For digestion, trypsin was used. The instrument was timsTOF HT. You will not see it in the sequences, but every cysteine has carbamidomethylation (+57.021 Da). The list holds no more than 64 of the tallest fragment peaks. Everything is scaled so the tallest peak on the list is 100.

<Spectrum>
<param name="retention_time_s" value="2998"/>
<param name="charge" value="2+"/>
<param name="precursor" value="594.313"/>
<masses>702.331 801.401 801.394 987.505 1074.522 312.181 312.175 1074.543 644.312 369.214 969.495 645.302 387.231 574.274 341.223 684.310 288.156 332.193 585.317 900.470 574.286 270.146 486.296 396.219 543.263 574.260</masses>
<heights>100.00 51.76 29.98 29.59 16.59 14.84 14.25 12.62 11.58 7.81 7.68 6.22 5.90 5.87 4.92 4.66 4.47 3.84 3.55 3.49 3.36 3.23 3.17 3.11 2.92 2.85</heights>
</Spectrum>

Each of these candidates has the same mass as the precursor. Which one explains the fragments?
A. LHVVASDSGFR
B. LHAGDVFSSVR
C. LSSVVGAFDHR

LSSVVGAFDHR, candidate C. The number of matched b and y ions is 1 for A, 1 for B and 11 for C.

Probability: 99%
Fragment assignments:
702.331 y6
801.401 y7
987.505 y9
312.175 y2
1074.543 y10
369.214 b4-H2O
969.495 y9-H2O
645.302 y5
387.231 b4
574.274 y4
684.310 y6-H2O
288.156 b3
585.317 precursor-H2O²⁺
900.470 y8
270.146 b3-H2O
486.296 b5